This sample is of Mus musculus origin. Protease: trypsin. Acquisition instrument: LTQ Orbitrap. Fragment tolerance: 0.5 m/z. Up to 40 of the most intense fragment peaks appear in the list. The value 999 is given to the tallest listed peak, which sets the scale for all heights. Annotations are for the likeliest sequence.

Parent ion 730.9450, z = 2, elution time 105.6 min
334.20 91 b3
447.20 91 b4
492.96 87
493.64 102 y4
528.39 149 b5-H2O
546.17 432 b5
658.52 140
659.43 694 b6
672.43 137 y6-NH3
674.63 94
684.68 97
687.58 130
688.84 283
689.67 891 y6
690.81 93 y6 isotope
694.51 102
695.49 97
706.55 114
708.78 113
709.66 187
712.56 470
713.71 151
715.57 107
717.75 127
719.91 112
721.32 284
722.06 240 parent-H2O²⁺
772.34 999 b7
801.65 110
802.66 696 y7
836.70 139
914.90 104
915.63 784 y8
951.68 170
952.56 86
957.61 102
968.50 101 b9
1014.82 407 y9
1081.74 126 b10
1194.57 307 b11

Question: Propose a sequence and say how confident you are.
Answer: DSMLVLLPVLLNK(+6.02)
Match probability: 0.99
Not ruled out: none close

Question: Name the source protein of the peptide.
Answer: Syntaxin-binding protein 3 (Stxbp3, Q60770), residues 385 to 397.

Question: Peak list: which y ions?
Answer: y4, y6, y7, y8 and y9.

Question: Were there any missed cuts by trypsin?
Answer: No.

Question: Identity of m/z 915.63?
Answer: Assignment for m/z 915.63: y8, i.e. the last 8 residues (LLPVLLNK), charge 1+.